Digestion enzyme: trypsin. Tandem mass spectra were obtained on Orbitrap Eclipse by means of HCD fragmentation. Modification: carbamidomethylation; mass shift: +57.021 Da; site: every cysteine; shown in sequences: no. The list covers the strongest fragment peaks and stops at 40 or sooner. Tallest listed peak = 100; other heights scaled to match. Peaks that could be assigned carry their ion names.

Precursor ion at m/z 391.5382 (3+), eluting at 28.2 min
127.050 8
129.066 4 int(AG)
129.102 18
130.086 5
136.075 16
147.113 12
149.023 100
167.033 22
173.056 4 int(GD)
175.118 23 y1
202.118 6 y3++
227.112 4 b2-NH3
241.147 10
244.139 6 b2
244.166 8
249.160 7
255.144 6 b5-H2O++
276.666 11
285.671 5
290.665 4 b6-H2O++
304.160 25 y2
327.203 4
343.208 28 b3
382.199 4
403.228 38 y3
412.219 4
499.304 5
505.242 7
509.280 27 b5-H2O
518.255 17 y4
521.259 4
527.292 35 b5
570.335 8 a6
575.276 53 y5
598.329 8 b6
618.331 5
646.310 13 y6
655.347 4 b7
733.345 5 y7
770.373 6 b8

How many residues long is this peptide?
11 residues.

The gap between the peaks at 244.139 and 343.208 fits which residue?
Observed 99.069, residue mass 99.068, matched to valine (V).

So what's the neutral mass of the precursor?
Taking the proton mass 1.00728 off the m/z and then multiplying by 3 gives 1171.593 Da.

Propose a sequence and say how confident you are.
{"SRVPSAGDVER": "99%"}

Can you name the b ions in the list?
b2, b3, b5, b6, b7 and b8.

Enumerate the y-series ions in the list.
y1, y2, y3, y4, y5, y6 and y7.